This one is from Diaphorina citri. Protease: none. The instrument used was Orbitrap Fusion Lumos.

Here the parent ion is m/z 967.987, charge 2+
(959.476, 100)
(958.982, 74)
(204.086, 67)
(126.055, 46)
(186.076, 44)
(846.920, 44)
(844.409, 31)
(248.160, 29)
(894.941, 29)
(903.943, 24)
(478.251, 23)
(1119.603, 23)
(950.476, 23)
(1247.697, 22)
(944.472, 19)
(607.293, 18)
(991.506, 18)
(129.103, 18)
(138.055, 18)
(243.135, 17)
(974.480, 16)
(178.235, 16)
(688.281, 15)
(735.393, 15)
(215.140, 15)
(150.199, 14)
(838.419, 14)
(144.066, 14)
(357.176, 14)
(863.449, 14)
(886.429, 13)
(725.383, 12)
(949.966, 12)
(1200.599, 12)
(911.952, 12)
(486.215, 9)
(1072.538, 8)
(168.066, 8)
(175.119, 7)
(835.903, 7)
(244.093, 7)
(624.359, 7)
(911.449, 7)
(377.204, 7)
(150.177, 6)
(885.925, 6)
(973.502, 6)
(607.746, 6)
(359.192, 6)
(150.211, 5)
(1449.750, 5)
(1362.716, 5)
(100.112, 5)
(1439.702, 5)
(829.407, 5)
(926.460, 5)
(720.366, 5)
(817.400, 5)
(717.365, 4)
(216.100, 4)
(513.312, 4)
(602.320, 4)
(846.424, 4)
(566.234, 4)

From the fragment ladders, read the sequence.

Neutral mass 1933.959 Da (precursor m/z 967.987, 2+).

y ions read from the C-terminal end; the starting point is water plus a proton (19.018):
y2 248.160: +229.142 = maybe K + T; order not shown
y3 377.204: +129.044 = E
y4 478.251: +101.047 = T
y5 607.293: +129.042 = E
y6 735.393: +128.100 = K
y7 863.449: +128.056 = Q
y8 991.506: +128.057 = Q
y9 1119.603: +128.097 = K
y10 1247.697: +128.094 = K
y11 1362.716: +115.019 = D
y12 1449.750: +87.034 = S
Final y -> MH+: 485.22 = a stretch that the mass alone does not identify

Beginning at a proton (1.007), read the b ions from the N-terminus:
b2 243.135: +242.128 = maybe E + L/I, or K + N; order not shown
b3 357.176: +114.041 = N
b4 486.215: +129.039 = E
b6 688.281: +202.066 = maybe A + M, or C + V, or D + S; order not shown
b8 944.472: +256.191 = perhaps K + K
b9 1072.538: +128.066 = Q
b10 1200.599: +128.061 = Q

Partial sequence: <242.128>NESDKKQQKETE<229.142>.

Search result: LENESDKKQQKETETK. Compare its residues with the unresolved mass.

Gap 242.128 -> LE (242.127)
Gap 229.142 -> TK (229.143)
Total: 1933.959 Da calculated, 1933.959 Da from the precursor.

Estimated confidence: 0.99
Fragment ions: 248.160 is y2, 377.204 is y3, 478.251 is y4, 607.293 is y5, 735.393 is y6, 863.449 is y7, 991.506 is y8, 1119.603 is y9, 1247.697 is y10, 624.359 is y10++, 1362.716 is y11, 1449.750 is y12, 725.383 is y12++, 846.920 is y14++, 911.449 is y15++, 243.135 is b2, 357.176 is b3, 486.215 is b4, 688.281 is b6, 944.472 is b8, 1072.538 is b9, 1200.599 is b10, 844.409 is b14++, 894.941 is b15++, 129.103 is y1-H2O, 359.192 is y3-H2O, 717.365 is y6-H2O, 846.424 is y7-NH3, 973.502 is y8-H2O, 974.480 is y8-NH3, 838.419 is y14-NH3++, 926.460 is b8-H2O, 1439.702 is b12-H2O, 720.366 is b12-H2O++, 835.903 is b14-NH3++, 885.925 is b15-H2O++, 886.429 is b15-NH3++, 215.140 is a2, 958.982 is p-H2O++, 959.476 is p-NH3++, 216.100 is int EN-CO, 244.093 is int EN, 513.312 is int KKQQ, 911.952 is y15++ isotope